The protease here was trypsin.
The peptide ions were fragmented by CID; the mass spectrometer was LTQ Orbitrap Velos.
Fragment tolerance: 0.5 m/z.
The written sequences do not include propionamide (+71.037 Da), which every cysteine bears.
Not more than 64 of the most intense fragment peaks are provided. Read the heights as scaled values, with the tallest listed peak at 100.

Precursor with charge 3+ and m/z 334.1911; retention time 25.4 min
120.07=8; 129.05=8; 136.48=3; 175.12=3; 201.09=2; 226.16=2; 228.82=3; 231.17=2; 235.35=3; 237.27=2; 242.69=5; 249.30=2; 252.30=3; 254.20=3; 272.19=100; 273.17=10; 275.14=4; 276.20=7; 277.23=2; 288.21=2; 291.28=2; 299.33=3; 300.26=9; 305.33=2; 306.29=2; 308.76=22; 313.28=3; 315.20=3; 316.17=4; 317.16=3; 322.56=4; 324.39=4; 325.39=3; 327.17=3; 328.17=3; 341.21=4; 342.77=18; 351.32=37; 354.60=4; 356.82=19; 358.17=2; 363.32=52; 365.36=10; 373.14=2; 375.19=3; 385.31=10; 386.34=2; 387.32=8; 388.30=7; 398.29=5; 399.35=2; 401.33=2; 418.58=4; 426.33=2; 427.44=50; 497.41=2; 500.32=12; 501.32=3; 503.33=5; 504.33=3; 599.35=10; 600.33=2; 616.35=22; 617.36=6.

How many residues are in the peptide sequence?
8 residues.

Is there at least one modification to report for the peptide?
No.

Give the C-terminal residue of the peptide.
Arginine (R)

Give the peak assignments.
272.19 [y2], 363.32 [y6^2], 427.44 [y7^2], 616.35 [b5], 308.76 [b5^2], 500.32 [y4], 385.31 [y3], 599.35 [b5-NH3], 365.36 [b6^2], 120.07 [Imm-F], 276.20 [b2], 617.36 [b5 isotope], 175.12 [y1], 254.20 [y2-H2O], 600.33 [b5-NH3 isotope], 386.34 [y3 isotope]

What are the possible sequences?
FKPQDIPR
How sure: very strong

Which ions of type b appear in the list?
b2, b5 and b6.

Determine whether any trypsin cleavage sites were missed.
No site was missed.

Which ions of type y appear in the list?
y1, y2, y3, y4, y6 and y7.

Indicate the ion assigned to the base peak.
m/z 272.19 is identified as y2, representing the last 2 residues (PR), charge 1+.